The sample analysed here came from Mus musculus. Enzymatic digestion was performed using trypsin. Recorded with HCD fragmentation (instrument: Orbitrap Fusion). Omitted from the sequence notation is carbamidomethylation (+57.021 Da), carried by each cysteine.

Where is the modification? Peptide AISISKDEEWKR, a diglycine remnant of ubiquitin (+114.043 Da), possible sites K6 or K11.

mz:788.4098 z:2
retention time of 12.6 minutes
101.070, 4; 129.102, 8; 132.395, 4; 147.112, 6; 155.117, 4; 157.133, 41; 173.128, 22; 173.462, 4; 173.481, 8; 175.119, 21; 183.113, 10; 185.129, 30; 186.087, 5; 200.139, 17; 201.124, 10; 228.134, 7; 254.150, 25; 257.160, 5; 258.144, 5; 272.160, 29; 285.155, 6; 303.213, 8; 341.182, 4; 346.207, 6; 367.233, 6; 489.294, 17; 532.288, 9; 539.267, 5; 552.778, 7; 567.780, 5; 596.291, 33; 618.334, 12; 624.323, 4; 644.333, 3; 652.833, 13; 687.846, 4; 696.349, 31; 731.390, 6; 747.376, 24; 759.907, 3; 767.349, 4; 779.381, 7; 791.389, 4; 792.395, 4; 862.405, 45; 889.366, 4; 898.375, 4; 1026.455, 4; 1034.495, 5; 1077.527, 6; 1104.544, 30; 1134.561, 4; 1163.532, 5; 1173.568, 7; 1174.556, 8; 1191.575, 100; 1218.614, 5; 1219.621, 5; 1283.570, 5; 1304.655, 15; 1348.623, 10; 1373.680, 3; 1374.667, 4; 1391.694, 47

Site = K6; peptide = AISISK[+114.0429]DEEWKR. With the modification on K6 there is a fit to y3 at 489.294, y5 at 747.376 and y6 at 862.405; with it on K11 there is not.

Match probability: 99%
Annotation: a2 (157.133); int(IS-CO) (173.128); y1 (175.119); int(IS-H2O) (183.113); b2 (185.129); int(IS) (201.124); b3-H2O (254.150); b3 (272.160); y2 (303.213); b4-H2O (367.233); y3 (489.294); y7++ (552.778); y8++ (596.291); y4 (618.334); y9++ (652.833); y10++ (696.349); y5 (747.376); y6 (862.405); y7 (1104.544); y8-H2O (1173.568); y8-NH3 (1174.556); y8 (1191.575); y9 (1304.655); y10-H2O (1373.680); y10-NH3 (1374.667); y10 (1391.694)